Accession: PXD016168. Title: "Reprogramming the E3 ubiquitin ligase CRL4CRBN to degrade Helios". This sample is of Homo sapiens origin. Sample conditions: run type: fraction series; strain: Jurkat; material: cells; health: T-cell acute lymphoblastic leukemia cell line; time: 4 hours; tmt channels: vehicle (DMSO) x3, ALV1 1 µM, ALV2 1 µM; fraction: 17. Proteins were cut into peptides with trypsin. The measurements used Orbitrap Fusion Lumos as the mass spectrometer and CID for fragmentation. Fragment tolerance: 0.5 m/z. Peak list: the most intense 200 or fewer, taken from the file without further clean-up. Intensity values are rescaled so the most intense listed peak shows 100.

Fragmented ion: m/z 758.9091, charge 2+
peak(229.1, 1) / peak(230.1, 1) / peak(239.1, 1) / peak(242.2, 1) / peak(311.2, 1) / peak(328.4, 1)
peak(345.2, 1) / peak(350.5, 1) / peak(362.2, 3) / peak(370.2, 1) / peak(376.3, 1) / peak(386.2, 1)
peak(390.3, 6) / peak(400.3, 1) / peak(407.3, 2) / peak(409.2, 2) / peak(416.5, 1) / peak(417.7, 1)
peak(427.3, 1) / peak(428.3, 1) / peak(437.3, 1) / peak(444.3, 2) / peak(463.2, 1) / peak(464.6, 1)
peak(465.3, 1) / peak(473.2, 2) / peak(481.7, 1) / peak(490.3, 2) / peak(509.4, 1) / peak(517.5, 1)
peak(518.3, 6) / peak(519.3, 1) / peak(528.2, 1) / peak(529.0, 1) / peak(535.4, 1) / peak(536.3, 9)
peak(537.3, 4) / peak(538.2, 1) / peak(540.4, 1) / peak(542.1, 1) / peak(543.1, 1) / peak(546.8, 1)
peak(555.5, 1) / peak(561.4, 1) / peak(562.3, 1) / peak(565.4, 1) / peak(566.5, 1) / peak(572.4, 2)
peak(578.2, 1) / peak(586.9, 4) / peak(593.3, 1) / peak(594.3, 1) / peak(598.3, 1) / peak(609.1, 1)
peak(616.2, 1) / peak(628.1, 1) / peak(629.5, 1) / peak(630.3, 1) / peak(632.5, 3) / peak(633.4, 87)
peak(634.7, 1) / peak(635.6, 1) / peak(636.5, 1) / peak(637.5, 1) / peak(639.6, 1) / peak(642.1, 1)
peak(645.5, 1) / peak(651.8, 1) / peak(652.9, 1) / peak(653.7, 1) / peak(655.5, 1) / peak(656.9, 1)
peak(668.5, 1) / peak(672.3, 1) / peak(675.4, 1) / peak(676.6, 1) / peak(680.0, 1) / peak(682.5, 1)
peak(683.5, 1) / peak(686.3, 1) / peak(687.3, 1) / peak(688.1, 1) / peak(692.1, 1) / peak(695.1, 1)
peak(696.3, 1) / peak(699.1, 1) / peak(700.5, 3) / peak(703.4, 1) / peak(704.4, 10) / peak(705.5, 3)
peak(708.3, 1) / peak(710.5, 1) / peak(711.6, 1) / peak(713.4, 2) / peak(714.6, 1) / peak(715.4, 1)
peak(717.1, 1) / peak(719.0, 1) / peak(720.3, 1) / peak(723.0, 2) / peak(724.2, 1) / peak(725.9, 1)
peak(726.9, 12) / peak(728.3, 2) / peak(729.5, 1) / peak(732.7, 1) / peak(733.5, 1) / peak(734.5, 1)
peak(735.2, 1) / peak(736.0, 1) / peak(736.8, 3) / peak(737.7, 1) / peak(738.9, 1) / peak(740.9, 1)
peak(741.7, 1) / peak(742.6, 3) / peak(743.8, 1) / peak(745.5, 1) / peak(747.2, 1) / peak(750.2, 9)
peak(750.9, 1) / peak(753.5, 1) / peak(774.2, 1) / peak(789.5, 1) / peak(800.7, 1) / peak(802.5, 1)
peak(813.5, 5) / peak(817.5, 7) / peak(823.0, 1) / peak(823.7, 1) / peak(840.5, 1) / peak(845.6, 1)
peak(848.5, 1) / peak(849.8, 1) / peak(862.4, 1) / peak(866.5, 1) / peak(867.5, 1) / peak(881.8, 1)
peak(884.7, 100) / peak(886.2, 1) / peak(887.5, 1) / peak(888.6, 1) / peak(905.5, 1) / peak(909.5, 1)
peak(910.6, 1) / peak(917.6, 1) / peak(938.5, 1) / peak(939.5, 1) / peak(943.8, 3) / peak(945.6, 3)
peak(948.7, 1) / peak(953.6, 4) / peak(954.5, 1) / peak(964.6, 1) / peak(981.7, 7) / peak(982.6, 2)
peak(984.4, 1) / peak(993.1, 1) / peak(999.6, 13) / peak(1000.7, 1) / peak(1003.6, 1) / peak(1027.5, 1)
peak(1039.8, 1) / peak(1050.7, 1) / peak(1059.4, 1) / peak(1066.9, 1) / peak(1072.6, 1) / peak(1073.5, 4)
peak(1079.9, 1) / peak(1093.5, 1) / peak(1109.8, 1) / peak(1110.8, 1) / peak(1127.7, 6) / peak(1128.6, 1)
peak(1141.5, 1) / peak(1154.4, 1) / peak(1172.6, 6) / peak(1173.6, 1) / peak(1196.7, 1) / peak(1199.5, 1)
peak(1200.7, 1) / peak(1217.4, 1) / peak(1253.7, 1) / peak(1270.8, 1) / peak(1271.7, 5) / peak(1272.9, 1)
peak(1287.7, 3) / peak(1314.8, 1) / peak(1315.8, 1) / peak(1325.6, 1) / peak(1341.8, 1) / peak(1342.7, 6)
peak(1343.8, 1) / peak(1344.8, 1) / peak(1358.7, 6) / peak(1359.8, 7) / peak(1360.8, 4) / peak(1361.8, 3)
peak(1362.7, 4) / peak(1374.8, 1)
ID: (tmt)-C(cam)QN(deam)ALQQVVAR (confidence 0.99)
Chemical formula: C60[13C]4H110N19[15N]O20S | Precursor error: +0.4 ppm | Share of listed intensity explained: 63% | Bonds covered: 10 of 10 | Species: Homo sapiens | Residues whose order the peaks leave open: none
Peak identities: [(884.7, "y8"), (633.4, "b3"), (999.6, "y9"), (704.4, "b4"), (750.2, "p-H2O++"), (817.5, "b5"), (981.7, "y9-H2O"), (1127.7, "y10"), (1342.7, "b10"), (518.3, "b2"), (1172.6, "b8"), (390.3, "b1"), (813.5, "y7"), (1271.7, "b9"), (1073.5, "b7"), (945.6, "b6"), (362.2, "a1"), (700.5, "y6"), (705.5, "b4 isotope"), (572.4, "y5"), (982.6, "y9-H2O isotope"), (519.3, "b2 isotope"), (1000.7, "y9 isotope"), (1128.6, "y10 isotope"), (1173.6, "b8 isotope"), (1272.9, "b9 isotope"), (1343.8, "b10 isotope")]